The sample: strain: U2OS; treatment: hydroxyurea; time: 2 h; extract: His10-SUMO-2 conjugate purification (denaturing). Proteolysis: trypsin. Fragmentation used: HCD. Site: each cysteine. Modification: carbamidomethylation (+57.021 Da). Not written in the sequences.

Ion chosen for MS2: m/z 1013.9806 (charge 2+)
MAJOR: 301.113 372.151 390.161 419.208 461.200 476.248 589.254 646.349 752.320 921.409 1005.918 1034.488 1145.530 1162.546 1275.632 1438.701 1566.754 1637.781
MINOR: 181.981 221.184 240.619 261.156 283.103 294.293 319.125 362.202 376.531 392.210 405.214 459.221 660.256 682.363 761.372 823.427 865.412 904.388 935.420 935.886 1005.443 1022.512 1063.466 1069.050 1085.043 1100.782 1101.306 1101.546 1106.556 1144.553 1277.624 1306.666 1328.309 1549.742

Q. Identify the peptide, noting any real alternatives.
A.
  (carb)-SSTAAQYLQICDGINTNK, 0.99

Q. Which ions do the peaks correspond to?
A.
  261.16 y2
  301.11 b3-H2O
  319.13 b3
  362.20 y3
  372.15 b4-H2O
  390.16 b4
  405.21 internal QYL
  459.22 y4-NH3
  461.20 b5
  476.25 y4
  589.25 b6
  646.35 y6
  752.32 b7
  761.37 y7
  865.41 b8
  904.39 y8-NH3
  921.41 y8
  1034.49 y9
  1106.56 b10
  1144.55 y10-H2O
  1145.53 y10-NH3
  1162.55 y10
  1275.63 y11
  1438.70 y12
  1549.74 y13-NH3
  1566.75 y13
  1637.78 y14

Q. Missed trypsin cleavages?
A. None.

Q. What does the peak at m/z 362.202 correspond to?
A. m/z 362.202 is identified as y3, representing the last 3 residues (TNK), charge 1+.

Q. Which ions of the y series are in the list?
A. y2, y3, y4, y6, y7, y8, y9, y10, y11, y12, y13 and y14.

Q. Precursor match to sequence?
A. +2.0 ppm, based on a calculated m/z of 1013.9786.